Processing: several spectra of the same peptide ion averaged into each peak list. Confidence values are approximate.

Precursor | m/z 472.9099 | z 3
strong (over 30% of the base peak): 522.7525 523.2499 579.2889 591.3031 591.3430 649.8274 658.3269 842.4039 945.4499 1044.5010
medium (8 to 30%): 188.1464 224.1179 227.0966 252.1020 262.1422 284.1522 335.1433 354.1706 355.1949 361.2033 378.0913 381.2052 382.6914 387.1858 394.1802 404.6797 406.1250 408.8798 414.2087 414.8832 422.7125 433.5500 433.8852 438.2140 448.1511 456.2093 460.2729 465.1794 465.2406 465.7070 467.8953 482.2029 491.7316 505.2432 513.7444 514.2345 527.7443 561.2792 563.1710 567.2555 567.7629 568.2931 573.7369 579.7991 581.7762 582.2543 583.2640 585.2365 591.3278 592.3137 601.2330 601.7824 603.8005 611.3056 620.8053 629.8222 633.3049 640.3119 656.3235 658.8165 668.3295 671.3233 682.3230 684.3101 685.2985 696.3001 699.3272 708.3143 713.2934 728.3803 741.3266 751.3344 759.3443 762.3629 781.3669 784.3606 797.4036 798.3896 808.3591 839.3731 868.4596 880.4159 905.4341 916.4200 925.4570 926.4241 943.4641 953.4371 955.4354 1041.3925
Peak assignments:
262.1422	y2
361.2033	y3
460.2729	y4
591.3278	y5
728.3803	y6
842.4039	y7
943.4641	y8
1044.5010	y9
522.7525	y9++
579.2889	y10++
629.8222	y11++
658.3269	y12++
925.4570	y8-H2O
926.4241	y8-NH3
513.7444	y9-H2O++
514.2345	y9-NH3++
620.8053	y11-H2O++
649.8274	y12-NH3++
355.1949	b4-H2O
671.3233	b7-H2O
808.3591	b8-H2O
579.7991	y10++ isotope
Best candidate: TGTLTTNHMVVDK 99%
Molecular formula: C59H101N17O21S
Monoisotopic mass: 1415.7079 Da
Bonds covered: 11 of 12

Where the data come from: Sample from Zea mays. Fragmentation = CID.